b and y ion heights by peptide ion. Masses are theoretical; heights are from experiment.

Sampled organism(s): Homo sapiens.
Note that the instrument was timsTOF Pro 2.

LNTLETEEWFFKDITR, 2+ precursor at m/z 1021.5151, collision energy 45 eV
329.182  999 = b3
504.278  476 = y4
632.373  365 = y5
1241.631  904 = y9
1370.674  159 = y10

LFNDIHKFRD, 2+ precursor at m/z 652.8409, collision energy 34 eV
261.160  549 = b2
290.146  260 = y2
375.203  380 = b3
437.214  415 = y3
490.230  654 = b4
565.309  999 = y4
603.314  373 = b5
702.368  908 = y5
740.373  183 = b6
815.452  394 = y6
868.468  267 = b7
930.479  338 = y7
1044.522  900 = y8
1171.637  169 = b9
1191.591  380 = y9

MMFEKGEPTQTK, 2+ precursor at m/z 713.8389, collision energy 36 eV
248.160  148 = y2
263.088  387 = b2
376.219  331 = y3
410.157  457 = b3
477.267  380 = y4
539.199  394 = b4
574.320  999 = y5
667.294  148 = b5
703.362  197 = y6
724.316  70 = b6
760.384  387 = y7
853.358  422 = b7
888.479  408 = y8
1017.521  141 = y9
1051.459  77 = b9
1164.589  253 = y10
1179.517  281 = b10
1280.565  84 = b11
1295.630  718 = y11

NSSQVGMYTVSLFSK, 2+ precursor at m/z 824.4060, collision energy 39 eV
202.082  696 = b2
234.145  289 = y2
381.213  999 = y3
417.173  296 = b4
494.297  363 = y4
516.241  355 = b5
573.263  244 = b6
581.329  414 = y5
680.398  525 = y6
781.445  89 = y7
944.509  392 = y8
1075.549  178 = y9
1132.571  629 = y10
1231.639  311 = y11
1359.698  348 = y12
1446.730  81 = y13
1533.762  215 = y14